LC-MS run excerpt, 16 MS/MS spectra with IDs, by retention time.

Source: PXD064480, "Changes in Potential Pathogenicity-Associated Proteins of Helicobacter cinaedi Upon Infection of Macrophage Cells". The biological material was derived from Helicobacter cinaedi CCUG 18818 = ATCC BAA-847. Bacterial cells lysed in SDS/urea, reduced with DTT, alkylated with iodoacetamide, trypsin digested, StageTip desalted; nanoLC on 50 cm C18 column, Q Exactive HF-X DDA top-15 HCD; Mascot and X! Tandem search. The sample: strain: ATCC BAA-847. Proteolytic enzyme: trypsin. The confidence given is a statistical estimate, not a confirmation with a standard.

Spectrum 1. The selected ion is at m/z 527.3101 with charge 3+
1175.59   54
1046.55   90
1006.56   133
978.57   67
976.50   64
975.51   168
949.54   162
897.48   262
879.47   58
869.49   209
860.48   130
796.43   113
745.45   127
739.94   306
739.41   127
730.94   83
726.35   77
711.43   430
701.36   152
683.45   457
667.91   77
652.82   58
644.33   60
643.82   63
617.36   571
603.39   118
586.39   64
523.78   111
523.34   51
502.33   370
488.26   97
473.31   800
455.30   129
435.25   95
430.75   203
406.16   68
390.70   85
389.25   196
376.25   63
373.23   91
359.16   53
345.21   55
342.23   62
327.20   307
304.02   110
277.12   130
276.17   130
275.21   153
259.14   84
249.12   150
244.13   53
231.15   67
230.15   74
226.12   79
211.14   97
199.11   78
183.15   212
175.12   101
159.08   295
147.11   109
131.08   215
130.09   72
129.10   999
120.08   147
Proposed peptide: TGSEIRGPVPLPTKK
Certainty: secure, 99%
Alternatives: none
Theoretical neutral mass: 1578.9093 Da
Protein's organism: Helicobacter cinaedi
Marked peaks: 129.10 [y(1)-18], 130.09 [y(1)-17], 131.08 [a(2)], 147.11 [y(1)], 159.08 [b(2)], 275.21 [y(2)], 327.20 [int(PTK)], 342.23 [y(6)^2+], 376.25 [y(3)], 390.70 [b(8)-18^2+], 455.30 [y(4)-18], 473.31 [y(4)], 586.39 [y(5)], 603.39 [y(11)^2+], 667.91 [y(12)^2+], 683.45 [y(6)], 701.36 [b(7)], 711.43 [y(13)^2+], 739.94 [y(14)^2+], 869.49 [a(9)], 879.47 [b(9)-18], 897.48 [b(9)]

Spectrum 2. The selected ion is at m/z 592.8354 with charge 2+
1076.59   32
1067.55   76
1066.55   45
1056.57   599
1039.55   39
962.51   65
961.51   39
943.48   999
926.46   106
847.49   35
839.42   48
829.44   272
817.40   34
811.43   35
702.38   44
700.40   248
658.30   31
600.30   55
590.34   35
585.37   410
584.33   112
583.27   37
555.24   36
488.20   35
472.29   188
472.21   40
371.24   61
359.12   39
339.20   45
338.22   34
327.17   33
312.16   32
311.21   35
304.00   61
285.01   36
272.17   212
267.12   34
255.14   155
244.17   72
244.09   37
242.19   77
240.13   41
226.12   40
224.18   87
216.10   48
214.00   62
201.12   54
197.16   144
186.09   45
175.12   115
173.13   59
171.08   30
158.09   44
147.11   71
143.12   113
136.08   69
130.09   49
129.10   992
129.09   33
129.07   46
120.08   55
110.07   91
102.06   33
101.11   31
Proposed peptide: KLNEDITVPR
Certainty: secure, 99%
Alternatives: none
Theoretical neutral mass: 1183.6561 Da
Protein's organism: Helicobacter cinaedi
Marked peaks: 101.11 [a(1)], 102.06 [immonium E], 158.09 [y(1)-17], 173.13 [int(TV-28)], 175.12 [y(1)], 201.12 [int(TV)], 216.10 [int(NE-28)], 224.18 [b(2)-18], 242.19 [b(2)], 244.09 [int(NE)], 255.14 [y(2)-17], 272.17 [y(2)], 338.22 [b(3)-18], 339.20 [b(3)-17], 359.12 [int(NED)], 371.24 [y(3)], 472.29 [y(4)], 583.27 [b(5)-17], 585.37 [y(5)], 600.30 [b(5)], 700.40 [y(6)], 811.43 [y(7)-18], 829.44 [y(7)], 926.46 [y(8)-17], 943.48 [y(8)], 1056.57 [y(9)]

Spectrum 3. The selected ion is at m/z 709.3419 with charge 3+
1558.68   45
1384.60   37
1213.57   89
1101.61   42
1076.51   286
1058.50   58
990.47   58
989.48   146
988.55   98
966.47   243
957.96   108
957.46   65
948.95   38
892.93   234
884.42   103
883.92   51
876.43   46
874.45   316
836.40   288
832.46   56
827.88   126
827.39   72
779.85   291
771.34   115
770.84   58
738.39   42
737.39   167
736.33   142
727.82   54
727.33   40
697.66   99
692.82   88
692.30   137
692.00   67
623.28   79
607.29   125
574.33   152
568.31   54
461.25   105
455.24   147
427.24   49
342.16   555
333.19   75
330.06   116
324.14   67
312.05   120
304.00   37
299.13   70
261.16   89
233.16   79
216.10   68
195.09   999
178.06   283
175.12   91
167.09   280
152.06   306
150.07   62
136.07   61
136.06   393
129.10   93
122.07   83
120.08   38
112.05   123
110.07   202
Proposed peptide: GHFLLSSGNHSDHYLQSAR
Certainty: secure, 99%
Alternatives: none
Theoretical neutral mass: 2125.0089 Da
Protein's organism: Helicobacter cinaedi
Marked peaks: 110.07 [immonium H], 120.08 [immonium F], 136.07 [immonium Y], 167.09 [a(2)], 175.12 [y(1)], 195.09 [b(2)], 216.10 [int(QS)], 233.16 [int(FL-28)], 261.16 [int(FL)], 324.14 [b(3)-18], 333.19 [y(3)], 342.16 [b(3)], 427.24 [a(4)], 455.24 [b(4)], 461.25 [y(4)], 574.33 [y(5)], 607.29 [y(10)^2+], 692.82 [y(12)^2+], 727.33 [y(13)-18^2+], 727.82 [y(13)-17^2+], 736.33 [y(13)^2+], 737.39 [y(6)], 770.84 [y(14)-18^2+], 771.34 [y(14)-17^2+], 779.85 [y(14)^2+], 827.39 [y(15)-18^2+], 827.88 [y(15)-17^2+], 836.40 [y(15)^2+], 874.45 [y(7)], 883.92 [y(16)-18^2+], 884.42 [y(16)-17^2+], 892.93 [y(16)^2+], 957.46 [y(17)-18^2+], 957.96 [y(17)-17^2+], 966.47 [y(17)^2+], 989.48 [y(8)], 1058.50 [y(9)-18], 1076.51 [y(9)], 1213.57 [y(10)]

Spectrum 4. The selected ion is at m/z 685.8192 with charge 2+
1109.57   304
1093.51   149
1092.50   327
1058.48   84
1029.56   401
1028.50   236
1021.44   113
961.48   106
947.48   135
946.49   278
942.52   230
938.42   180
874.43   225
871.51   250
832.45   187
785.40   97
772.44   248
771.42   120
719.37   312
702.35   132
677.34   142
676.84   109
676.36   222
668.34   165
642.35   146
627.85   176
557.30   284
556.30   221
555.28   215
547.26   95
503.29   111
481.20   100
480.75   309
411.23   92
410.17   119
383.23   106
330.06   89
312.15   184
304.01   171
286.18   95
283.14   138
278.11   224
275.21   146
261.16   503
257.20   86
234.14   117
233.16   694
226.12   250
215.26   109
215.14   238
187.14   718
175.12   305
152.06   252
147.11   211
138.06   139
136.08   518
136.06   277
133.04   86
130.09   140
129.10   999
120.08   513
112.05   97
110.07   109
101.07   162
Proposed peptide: TIAM[+15.9949]DM[+15.9949]TEGLTR
Certainty: probable, 90%
Alternatives: none
Theoretical neutral mass: 1369.6218 Da
Protein's organism: Helicobacter cinaedi
Marked peaks: 175.12 [y(1)], 187.14 [a(2)], 215.14 [b(2)], 286.18 [b(3)], 557.30 [y(5)-18], 676.36 [y(6)], 874.43 [y(8)-64], 938.42 [y(8)], 1092.50 [y(10)-64]

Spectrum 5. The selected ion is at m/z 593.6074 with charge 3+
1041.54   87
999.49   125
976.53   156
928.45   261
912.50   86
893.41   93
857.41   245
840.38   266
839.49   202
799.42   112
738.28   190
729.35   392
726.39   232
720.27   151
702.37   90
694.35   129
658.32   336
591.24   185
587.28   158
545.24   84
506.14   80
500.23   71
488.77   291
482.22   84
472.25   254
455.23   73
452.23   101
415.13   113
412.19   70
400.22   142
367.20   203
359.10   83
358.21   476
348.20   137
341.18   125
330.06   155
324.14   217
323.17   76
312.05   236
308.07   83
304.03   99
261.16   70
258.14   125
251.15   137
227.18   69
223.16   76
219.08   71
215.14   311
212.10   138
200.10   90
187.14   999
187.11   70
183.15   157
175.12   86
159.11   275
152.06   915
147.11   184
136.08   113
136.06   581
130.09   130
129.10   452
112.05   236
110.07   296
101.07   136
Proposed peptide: TLESC[+57.0215]M[+15.9949]IAQAADNPNK
Certainty: secure, 99%
Alternatives: none
Theoretical neutral mass: 1777.7975 Da
Protein's organism: Helicobacter cinaedi
Marked peaks: 101.07 [immonium Q], 129.10 [y(1)-18], 130.09 [y(1)-17], 147.11 [y(1)], 187.14 [a(2)], 215.14 [b(2)], 261.16 [y(2)], 341.18 [y(3)-17], 358.21 [y(3)], 455.23 [y(4)-17], 472.25 [y(4)], 587.28 [y(5)], 658.32 [y(6)], 720.27 [b(6)-18], 729.35 [y(7)], 738.28 [b(6)], 840.38 [y(8)-17], 857.41 [y(8)], 928.45 [y(9)], 1041.54 [y(10)]

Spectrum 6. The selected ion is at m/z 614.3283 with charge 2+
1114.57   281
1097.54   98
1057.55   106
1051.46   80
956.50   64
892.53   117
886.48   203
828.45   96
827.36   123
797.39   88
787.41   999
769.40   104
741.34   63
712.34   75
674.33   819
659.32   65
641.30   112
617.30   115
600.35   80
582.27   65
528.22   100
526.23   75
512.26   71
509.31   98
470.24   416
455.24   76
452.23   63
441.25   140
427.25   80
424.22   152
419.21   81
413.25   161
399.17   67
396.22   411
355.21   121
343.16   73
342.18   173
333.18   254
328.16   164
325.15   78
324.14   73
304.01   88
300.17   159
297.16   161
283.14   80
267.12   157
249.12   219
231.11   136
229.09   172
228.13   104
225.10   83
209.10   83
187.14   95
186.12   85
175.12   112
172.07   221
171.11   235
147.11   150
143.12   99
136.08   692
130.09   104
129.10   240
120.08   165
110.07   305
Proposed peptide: LGGNVLGFHGEK
Certainty: secure, 99%
Alternatives: none
Theoretical neutral mass: 1226.6408 Da
Protein's organism: Helicobacter cinaedi
Marked peaks: 110.07 [immonium H], 120.08 [immonium F], 129.10 [y(1)-18], 130.09 [y(1)-17], 143.12 [a(2)], 147.11 [y(1)], 171.11 [b(2)], 172.07 [int(GN)], 228.13 [b(3)], 229.09 [int(GGN)], 325.15 [b(4)-17], 328.16 [int(GGNV)], 333.18 [y(3)], 342.18 [b(4)], 413.25 [a(5)], 424.22 [b(5)-17], 441.25 [b(5)], 452.23 [y(4)-18], 455.24 [int(LGFH)], 470.24 [y(4)], 617.30 [y(5)], 674.33 [y(6)], 769.40 [y(7)-18], 787.41 [y(7)], 886.48 [y(8)], 1057.55 [y(10)], 1097.54 [y(11)-17], 1114.57 [y(11)]

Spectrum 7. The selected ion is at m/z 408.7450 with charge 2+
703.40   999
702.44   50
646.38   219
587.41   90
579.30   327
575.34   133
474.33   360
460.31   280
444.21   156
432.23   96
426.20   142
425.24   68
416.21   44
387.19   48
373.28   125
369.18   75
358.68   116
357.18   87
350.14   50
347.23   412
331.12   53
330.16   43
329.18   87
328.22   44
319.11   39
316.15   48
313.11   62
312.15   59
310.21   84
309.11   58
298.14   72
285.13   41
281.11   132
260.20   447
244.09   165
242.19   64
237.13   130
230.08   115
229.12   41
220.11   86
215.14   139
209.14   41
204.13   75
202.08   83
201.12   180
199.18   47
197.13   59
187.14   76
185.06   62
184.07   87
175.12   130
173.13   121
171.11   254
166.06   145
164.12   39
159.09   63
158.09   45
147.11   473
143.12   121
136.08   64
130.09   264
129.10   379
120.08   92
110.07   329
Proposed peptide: LGADISLK
Certainty: secure, 99%
Alternatives: none
Theoretical neutral mass: 815.4753 Da
Protein's organism: Helicobacter cinaedi
Marked peaks: 129.10 [y(1)-18], 130.09 [y(1)-17], 143.12 [a(2)], 147.11 [y(1)], 171.11 [b(2)], 173.13 [int(IS-28)], 201.12 [int(IS)], 229.12 [int(DI)], 242.19 [y(2)-18], 244.09 [int(GAD)], 260.20 [y(2)], 298.14 [int(DIS-18)], 316.15 [int(DIS)], 329.18 [a(4)], 347.23 [y(3)], 357.18 [b(4)], 387.19 [int(ADIS)], 460.31 [y(4)], 575.34 [y(5)], 646.38 [y(6)], 703.40 [y(7)]

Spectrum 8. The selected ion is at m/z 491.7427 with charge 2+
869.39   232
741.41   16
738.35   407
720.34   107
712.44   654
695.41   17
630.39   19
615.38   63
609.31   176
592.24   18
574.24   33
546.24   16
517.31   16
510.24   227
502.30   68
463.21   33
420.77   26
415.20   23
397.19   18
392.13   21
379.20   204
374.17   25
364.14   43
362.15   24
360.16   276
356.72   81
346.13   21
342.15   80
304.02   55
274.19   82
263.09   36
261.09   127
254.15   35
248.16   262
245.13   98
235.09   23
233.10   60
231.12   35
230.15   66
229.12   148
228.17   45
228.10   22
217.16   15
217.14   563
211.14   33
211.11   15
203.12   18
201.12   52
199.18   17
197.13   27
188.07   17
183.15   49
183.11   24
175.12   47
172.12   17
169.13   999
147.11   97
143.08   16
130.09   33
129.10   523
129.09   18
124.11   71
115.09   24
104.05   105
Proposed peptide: LMEVMMTK
Certainty: secure, 99%
Alternatives: none
Theoretical neutral mass: 981.4697 Da
Marked peaks: 104.05 [immonium M], 129.10 [y(1)-18], 130.09 [y(1)-17], 147.11 [y(1)], 217.14 [a(2)], 230.15 [y(2)-18], 245.13 [b(2)], 248.16 [y(2)], 342.15 [int(MEV-18)], 346.13 [int(MMT-18)], 360.16 [int(MEV)], 364.14 [int(MMT)], 374.17 [b(3)], 379.20 [y(3)], 463.21 [int(VMMT)], 510.24 [y(4)], 609.31 [y(5)], 720.34 [y(6)-18], 738.35 [y(6)], 869.39 [y(7)]

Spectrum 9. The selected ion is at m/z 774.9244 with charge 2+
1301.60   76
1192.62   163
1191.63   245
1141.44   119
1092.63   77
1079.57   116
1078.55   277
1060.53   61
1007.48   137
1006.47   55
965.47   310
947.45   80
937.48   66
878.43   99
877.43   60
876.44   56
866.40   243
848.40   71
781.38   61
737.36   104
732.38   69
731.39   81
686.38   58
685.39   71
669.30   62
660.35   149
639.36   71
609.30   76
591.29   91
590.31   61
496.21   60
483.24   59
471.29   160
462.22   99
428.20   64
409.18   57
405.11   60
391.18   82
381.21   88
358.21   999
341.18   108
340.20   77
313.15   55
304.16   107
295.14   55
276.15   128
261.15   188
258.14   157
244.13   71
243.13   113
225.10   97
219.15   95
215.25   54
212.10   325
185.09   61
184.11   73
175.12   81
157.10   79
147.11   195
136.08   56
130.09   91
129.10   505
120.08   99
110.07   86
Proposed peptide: SPSHSLQEVLLPNK
Certainty: secure, 99%
Alternatives: none
Theoretical neutral mass: 1547.8308 Da
Marked peaks: 110.07 [immonium H], 129.10 [y(1)-18], 130.09 [y(1)-17], 147.11 [y(1)], 157.10 [a(2)], 184.11 [int(PN-28)], 185.09 [b(2)], 212.10 [int(PN)], 225.10 [int(SH)], 244.13 [a(3)], 261.15 [y(2)], 340.20 [y(3)-18], 341.18 [y(3)-17], 358.21 [y(3)], 409.18 [b(4)], 471.29 [y(4)], 483.24 [b(9)^2+], 496.21 [b(5)], 591.29 [b(6)-18], 609.30 [b(6)], 639.36 [y(11)^2+], 737.36 [b(7)], 866.40 [b(8)], 937.48 [a(9)], 947.45 [b(9)-18], 965.47 [b(9)], 1060.53 [b(10)-18], 1078.55 [b(10)], 1191.63 [b(11)]

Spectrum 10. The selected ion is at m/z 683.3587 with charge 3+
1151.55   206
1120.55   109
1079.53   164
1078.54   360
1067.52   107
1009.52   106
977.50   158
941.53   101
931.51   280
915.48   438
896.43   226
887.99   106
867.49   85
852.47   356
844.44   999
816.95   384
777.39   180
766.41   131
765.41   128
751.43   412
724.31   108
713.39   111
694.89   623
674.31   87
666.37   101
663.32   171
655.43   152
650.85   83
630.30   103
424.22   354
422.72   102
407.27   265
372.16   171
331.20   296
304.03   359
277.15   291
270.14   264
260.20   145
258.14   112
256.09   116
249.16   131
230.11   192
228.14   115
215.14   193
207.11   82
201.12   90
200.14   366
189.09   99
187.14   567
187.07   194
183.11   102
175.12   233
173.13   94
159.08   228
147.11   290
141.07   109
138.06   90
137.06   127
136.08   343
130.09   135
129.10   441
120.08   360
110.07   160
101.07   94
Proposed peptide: GESAAMLGFSRPLEEGKLR
Certainty: secure, 99%
Alternatives: none
Theoretical neutral mass: 2047.0521 Da
Marked peaks: 120.08 [immonium F], 159.08 [a(2)], 175.12 [y(1)], 187.07 [b(2)], 200.14 [y(3)-17^2+], 230.11 [int(SAA)], 256.09 [b(3)-18], 666.37 [y(11)^2+], 694.89 [y(12)^2+], 713.39 [y(6)-18], 751.43 [y(13)^2+], 816.95 [y(14)^2+], 852.47 [y(15)^2+], 887.99 [y(16)^2+], 931.51 [y(17)^2+], 941.53 [y(8)]

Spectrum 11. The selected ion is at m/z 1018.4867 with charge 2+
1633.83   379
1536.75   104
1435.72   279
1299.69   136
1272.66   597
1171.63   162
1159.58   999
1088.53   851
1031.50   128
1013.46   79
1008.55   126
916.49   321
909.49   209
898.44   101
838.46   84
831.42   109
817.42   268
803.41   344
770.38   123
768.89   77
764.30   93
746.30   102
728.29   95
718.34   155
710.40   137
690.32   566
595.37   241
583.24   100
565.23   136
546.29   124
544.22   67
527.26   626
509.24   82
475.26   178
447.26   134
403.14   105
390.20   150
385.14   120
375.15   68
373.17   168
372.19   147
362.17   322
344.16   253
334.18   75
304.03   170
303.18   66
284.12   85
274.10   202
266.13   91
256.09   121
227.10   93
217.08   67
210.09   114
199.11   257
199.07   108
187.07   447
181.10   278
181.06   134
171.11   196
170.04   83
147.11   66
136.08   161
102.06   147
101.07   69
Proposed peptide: ESGEPTYLAGDIIYHQDK
Certainty: secure, 99%
Alternatives: none
Theoretical neutral mass: 2034.9535 Da
Protein's organism: Helicobacter cinaedi
Marked peaks: 101.07 [immonium Q], 102.06 [a(1)], 136.08 [immonium Y], 147.11 [y(1)], 171.11 [int(PT-28)], 181.10 [int(PT-18)], 187.07 [int(GE)], 199.07 [b(2)-18], 199.11 [int(PT)], 217.08 [b(2)], 227.10 [int(EP)], 256.09 [b(3)-18], 266.13 [int(HQ)], 274.10 [b(3)], 284.12 [int(GEP)], 344.16 [int(PTY-18)], 362.17 [int(PTY)], 372.19 [y(3)-18], 373.17 [y(3)-17], 375.15 [a(4)], 385.14 [b(4)-18], 390.20 [y(3)], 403.14 [b(4)], 475.26 [int(PTYL)], 509.24 [y(4)-18], 527.26 [y(4)], 544.22 [int(YHQD)], 546.29 [int(PTYLA)], 583.24 [b(6)-18], 690.32 [y(5)], 746.30 [b(7)-18], 764.30 [b(7)], 768.89 [y(13)^2+], 803.41 [y(6)], 817.42 [y(14)^2+], 916.49 [y(7)], 1031.50 [y(8)], 1088.53 [y(9)], 1159.58 [y(10)], 1272.66 [y(11)], 1435.72 [y(12)], 1633.83 [y(14)]

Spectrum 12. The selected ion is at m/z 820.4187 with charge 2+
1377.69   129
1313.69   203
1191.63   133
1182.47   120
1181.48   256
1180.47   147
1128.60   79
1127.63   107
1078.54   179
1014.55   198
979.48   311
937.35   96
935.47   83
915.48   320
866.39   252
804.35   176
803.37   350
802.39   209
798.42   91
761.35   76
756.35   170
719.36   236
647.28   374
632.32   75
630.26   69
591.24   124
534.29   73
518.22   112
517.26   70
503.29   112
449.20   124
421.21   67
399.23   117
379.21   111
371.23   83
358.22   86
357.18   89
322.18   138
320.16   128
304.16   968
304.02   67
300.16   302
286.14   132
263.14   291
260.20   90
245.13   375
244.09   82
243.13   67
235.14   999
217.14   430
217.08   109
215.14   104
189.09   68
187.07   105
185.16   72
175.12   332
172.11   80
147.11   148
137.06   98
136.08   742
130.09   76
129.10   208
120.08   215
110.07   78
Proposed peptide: YVGELVIM[+15.9949]SENELK
Certainty: secure, 99%
Alternatives: none
Theoretical neutral mass: 1638.8175 Da
Protein's organism: Helicobacter cinaedi
Marked peaks: 129.10 [y(1)-18], 130.09 [y(1)-17], 136.08 [immonium Y], 147.11 [y(1)], 235.14 [a(2)], 245.13 [b(2)-18], 260.20 [y(2)], 263.14 [b(2)], 286.14 [int(VGE)], 300.16 [int(GEL)], 320.16 [b(3)], 357.18 [int(NEL)], 371.23 [y(3)-18], 421.21 [a(4)], 449.20 [b(4)], 719.36 [y(6)], 802.39 [y(7)-64], 866.39 [y(7)], 915.48 [y(8)-64], 979.48 [y(8)], 1014.55 [y(9)-64], 1078.54 [y(9)], 1127.63 [y(10)-64], 1191.63 [y(10)], 1313.69 [y(12)-64], 1377.69 [y(12)]

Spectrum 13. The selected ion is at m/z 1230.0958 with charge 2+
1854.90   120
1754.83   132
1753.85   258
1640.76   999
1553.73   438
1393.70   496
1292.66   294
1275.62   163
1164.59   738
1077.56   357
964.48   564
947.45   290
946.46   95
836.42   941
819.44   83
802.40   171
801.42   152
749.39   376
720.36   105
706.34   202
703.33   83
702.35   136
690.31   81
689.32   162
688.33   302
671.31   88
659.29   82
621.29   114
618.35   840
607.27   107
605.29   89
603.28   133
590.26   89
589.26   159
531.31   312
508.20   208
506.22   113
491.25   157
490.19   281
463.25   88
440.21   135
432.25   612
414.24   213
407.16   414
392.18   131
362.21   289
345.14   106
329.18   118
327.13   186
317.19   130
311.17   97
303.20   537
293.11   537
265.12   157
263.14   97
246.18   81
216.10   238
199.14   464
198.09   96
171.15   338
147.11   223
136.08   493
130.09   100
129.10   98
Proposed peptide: VVYENTLSC[+57.0215]TQSLQSMSVEGVK
Certainty: secure, 99%
Alternatives: none
Theoretical neutral mass: 2458.1720 Da
Protein's organism: Helicobacter cinaedi
Marked peaks: 129.10 [y(1)-18], 130.09 [y(1)-17], 136.08 [immonium Y], 147.11 [y(1)], 171.15 [a(2)], 198.09 [int(NT-18)], 199.14 [b(2)], 216.10 [int(NT)], 246.18 [y(2)], 263.14 [int(VY)], 265.12 [int(YE-28)], 293.11 [int(YE)], 303.20 [y(3)], 311.17 [int(NTL-18)], 327.13 [int(ENT-18)], 329.18 [int(NTL)], 345.14 [int(ENT)], 362.21 [b(3)], 392.18 [int(VYE)], 407.16 [int(YEN)], 414.24 [y(4)-18], 432.25 [y(4)], 463.25 [a(4)], 491.25 [b(4)], 506.22 [int(VYEN)], 508.20 [int(YENT)], 531.31 [y(5)], 605.29 [b(5)], 618.35 [y(6)], 688.33 [b(6)-18], 689.32 [b(6)-17], 706.34 [b(6)], 749.39 [y(7)], 801.42 [b(7)-18], 802.40 [b(7)-17], 836.42 [y(8)], 946.46 [y(9)-18], 947.45 [y(9)-17], 964.48 [y(9)], 1077.56 [y(10)], 1164.59 [y(11)], 1275.62 [y(12)-17], 1292.66 [y(12)], 1393.70 [y(13)], 1553.73 [y(14)], 1640.76 [y(15)], 1753.85 [y(16)], 1854.90 [y(17)]

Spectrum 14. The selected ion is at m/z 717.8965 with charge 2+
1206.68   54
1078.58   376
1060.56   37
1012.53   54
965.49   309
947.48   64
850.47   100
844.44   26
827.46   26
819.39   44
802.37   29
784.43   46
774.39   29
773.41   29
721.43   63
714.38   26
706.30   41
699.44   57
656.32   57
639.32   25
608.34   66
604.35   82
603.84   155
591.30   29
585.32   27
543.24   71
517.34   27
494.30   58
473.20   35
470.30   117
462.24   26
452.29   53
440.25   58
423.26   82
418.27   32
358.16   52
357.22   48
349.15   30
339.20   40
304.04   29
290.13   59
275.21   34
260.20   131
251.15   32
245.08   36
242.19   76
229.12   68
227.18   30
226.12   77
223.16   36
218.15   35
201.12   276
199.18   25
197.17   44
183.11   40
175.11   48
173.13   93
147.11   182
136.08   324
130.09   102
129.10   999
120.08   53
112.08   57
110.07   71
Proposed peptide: DLKLDELNAYIK
Certainty: secure, 99%
Alternatives: none
Theoretical neutral mass: 1433.7766 Da
Marked peaks: 129.10 [y(1)-18], 130.09 [y(1)-17], 136.08 [immonium Y], 147.11 [y(1)], 201.12 [a(2)], 229.12 [b(2)], 242.19 [y(2)-18], 245.08 [int(DE)], 260.20 [y(2)], 339.20 [b(3)-18], 349.15 [int(NAY)], 357.22 [b(3)], 358.16 [int(LDE)], 423.26 [y(3)], 452.29 [b(4)-18], 462.24 [b(8)-18^2+], 470.30 [b(4)], 494.30 [y(4)], 585.32 [b(5)], 603.84 [y(10)^2+], 608.34 [y(5)], 714.38 [b(6)], 721.43 [y(6)], 827.46 [b(7)], 850.47 [y(7)], 947.48 [y(8)-18], 965.49 [y(8)], 1012.53 [b(9)], 1060.56 [y(9)-18], 1078.58 [y(9)], 1206.68 [y(10)]

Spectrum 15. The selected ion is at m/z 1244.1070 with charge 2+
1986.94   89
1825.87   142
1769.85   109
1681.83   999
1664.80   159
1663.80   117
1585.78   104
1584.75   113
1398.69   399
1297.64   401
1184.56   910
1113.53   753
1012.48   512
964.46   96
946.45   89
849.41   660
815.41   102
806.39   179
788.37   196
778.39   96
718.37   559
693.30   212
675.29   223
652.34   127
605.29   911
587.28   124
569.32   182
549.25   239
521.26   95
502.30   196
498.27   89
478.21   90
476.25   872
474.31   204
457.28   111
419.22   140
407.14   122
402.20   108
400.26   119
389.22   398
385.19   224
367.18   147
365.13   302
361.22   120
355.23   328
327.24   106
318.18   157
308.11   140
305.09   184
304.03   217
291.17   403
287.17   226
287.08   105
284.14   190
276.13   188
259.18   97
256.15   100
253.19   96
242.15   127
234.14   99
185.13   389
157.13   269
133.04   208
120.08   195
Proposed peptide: ALIGFC[+57.0215]GSPWTLATYMIEGQGSK
Certainty: secure, 99%
Alternatives: none
Theoretical neutral mass: 2486.1974 Da
Protein's organism: Helicobacter cinaedi
Marked peaks: 120.08 [immonium F], 133.04 [immonium C(cam)], 157.13 [a(2)], 185.13 [b(2)], 234.14 [y(2)], 256.15 [int(PW-28)], 284.14 [int(PW)], 287.08 [int(C[+57.0215]GS-18)], 291.17 [y(3)], 305.09 [int(C[+57.0215]GS)], 308.11 [int(FC[+57.0215])], 318.18 [int(IGF)], 327.24 [a(4)], 355.23 [b(4)], 365.13 [int(GFC[+57.0215])], 367.18 [int(PWT-18)], 385.19 [int(PWT)], 402.20 [y(4)-17], 419.22 [y(4)], 474.31 [a(5)], 476.25 [y(5)], 478.21 [int(IGFC[+57.0215])], 498.27 [int(PWTL)], 502.30 [b(5)], 587.28 [y(6)-18], 605.29 [y(6)], 718.37 [y(7)], 778.39 [a(8)], 788.37 [b(8)-18], 806.39 [b(8)], 849.41 [y(8)], 1012.48 [y(9)], 1113.53 [y(10)], 1184.56 [y(11)], 1297.64 [y(12)], 1398.69 [y(13)], 1663.80 [y(15)-18], 1664.80 [y(15)-17], 1681.83 [y(15)], 1769.85 [b(16)], 1825.87 [y(17)]

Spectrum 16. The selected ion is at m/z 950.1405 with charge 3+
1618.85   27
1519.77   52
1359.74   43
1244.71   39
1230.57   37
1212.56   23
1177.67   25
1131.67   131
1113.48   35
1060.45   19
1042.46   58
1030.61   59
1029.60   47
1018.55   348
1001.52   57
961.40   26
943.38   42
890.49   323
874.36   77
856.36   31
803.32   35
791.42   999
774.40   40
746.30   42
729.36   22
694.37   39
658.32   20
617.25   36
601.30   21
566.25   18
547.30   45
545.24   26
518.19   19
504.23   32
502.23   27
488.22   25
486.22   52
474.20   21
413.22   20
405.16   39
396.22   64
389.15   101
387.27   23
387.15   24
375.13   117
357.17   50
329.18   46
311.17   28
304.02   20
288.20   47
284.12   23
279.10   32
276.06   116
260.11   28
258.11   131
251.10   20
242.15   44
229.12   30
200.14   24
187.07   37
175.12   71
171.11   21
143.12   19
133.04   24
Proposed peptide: ADAVEMEGASVAVVC[+57.0215]DLLQVPFC[+57.0215]VLR
Certainty: secure, 99%
Alternatives: none
Theoretical neutral mass: 2847.3969 Da
Marked peaks: 133.04 [immonium C(cam)], 143.12 [int(AV-28)], 171.11 [int(AV)], 175.12 [y(1)], 187.07 [b(2)], 229.12 [int(VE)], 242.15 [int(LQ)], 258.11 [b(3)], 260.11 [int(VC[+57.0215])], 276.06 [int(C[+57.0215]D)], 288.20 [y(2)], 329.18 [a(4)], 357.17 [b(4)], 375.13 [int(VC[+57.0215]D)], 387.27 [y(3)], 389.15 [int(C[+57.0215]DL)], 396.22 [y(6)^2+], 405.16 [int(PFC[+57.0215])], 486.22 [b(5)], 488.22 [int(VC[+57.0215]DL)], 502.23 [int(C[+57.0215]DLL)], 504.23 [int(VPFC[+57.0215])], 547.30 [y(4)], 694.37 [y(5)], 746.30 [b(7)], 774.40 [y(6)-17], 791.42 [y(6)], 803.32 [b(8)], 874.36 [b(9)], 890.49 [y(7)], 943.38 [b(10)-18], 961.40 [b(10)], 1001.52 [y(8)-17], 1018.55 [y(8)], 1042.46 [b(11)-18], 1060.45 [b(11)], 1113.48 [b(12)-18], 1212.56 [b(13)-18], 1230.57 [b(13)], 1244.71 [y(10)], 1359.74 [y(11)], 1519.77 [y(12)], 1618.85 [y(13)]